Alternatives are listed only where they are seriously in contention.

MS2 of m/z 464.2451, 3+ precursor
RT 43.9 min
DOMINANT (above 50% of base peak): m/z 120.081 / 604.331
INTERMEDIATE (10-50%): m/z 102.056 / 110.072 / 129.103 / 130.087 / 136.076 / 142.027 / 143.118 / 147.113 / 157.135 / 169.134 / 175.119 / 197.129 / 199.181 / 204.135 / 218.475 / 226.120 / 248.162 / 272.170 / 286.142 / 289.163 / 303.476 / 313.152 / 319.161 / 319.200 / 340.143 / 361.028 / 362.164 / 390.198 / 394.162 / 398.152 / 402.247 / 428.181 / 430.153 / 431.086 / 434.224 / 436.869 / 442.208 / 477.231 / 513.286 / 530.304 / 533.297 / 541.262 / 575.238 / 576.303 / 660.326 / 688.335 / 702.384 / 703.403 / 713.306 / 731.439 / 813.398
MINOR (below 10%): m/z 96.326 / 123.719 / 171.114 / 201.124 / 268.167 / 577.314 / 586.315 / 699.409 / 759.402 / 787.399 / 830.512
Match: LPQSDFVAVDATK (0.99)
PTMs: none
Formula: C62H99N15O21
Monoisotopic mass: 1389.7140 Da
Mass error: -0.4 ppm
Measured neutral mass: 1389.713 Da
Residues the ladder does not order: L1-D5
Peaks accounted for:
120.08,imm. F
129.10,y1-18
130.09,y1-17
147.11,y1
248.16,y2
286.14,int(AVD)
313.15,int(PQS)
319.20,y3
428.18,int(PQSD)
434.22,y4
533.30,y5
541.26,b5
586.32,y6-18
604.33,y6
688.34,b6
703.40,y7
759.40,a7
787.40,b7

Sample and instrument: The sample was sourced from Drosophila melanogaster. Recorded for this sample: material: cultured cells; medium: Schneider's Drosophila medium; time: 48 h. Digestion: trypsin. Spectra were recorded on Q Exactive HF using HCD fragmentation.